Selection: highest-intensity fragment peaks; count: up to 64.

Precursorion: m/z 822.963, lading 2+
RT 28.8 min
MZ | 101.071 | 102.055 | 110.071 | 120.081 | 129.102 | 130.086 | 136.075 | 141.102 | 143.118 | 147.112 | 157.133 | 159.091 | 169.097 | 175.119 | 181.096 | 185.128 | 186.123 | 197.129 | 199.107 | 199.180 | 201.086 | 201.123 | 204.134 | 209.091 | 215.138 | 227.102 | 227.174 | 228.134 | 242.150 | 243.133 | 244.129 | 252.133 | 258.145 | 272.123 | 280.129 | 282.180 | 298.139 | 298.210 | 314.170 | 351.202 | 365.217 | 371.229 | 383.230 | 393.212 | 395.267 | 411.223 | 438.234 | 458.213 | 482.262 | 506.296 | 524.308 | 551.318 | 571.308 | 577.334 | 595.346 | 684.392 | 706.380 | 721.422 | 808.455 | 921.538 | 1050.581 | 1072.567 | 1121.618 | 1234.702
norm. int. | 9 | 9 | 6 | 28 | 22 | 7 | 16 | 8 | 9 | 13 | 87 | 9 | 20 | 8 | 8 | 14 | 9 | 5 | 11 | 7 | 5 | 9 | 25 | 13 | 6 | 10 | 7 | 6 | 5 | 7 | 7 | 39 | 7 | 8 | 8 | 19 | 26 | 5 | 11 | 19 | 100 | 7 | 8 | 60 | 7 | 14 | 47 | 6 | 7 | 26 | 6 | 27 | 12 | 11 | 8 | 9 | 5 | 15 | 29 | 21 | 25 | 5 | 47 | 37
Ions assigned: 157.133 AI-CO internal, 393.212 b4-H2O, 438.234 y4, 1121.618 y11, 1234.702 y12, 808.455 y8, 120.081 immonium F, 551.318 y5, 506.296 b5-H2O, 298.139 b3, 204.134 y2, 1050.581 y10, 129.102 y1-H2O, 921.538 y9, 169.097 PA internal, 282.180 PAI internal, 351.202 y3, 721.422 y7, 185.128 AI internal, 411.223 b4, 147.112 y1, 209.091 b2-H2O, 577.334 b6-H2O, 314.170 LAE internal, 199.107 a2, 227.102 b2, 201.123 IS internal, 102.055 a1, 186.123 y2-H2O, 595.346 b6, 383.230 a4, 280.129 b3-H2O, 141.102 PA-CO internal, 371.229 ISGI internal, 227.174 IL internal, 258.145 ISG internal, 130.086 y1-NH3, 243.133 EI internal, 395.267 PAIL internal, 199.180 IL-CO internal, 215.138 EI-CO internal, 524.308 b5, 201.086 AE internal, 298.210 AIL internal, 706.380 b7-H2O
Best match: EPAILAEISGIISFGK (confidence 99%)
Formula: C76H125N17O23; Calculated monoisotopic mass: 1643.9134 Da; Matched intensity: 75%; Measured neutral mass: 1643.911 Da; Residues the ladder does not order: E1-P2, G10-I11

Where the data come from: The proteins underwent trypsin digestion. The instrument in this experiment was Q Exactive HF; ions were fragmented by HCD.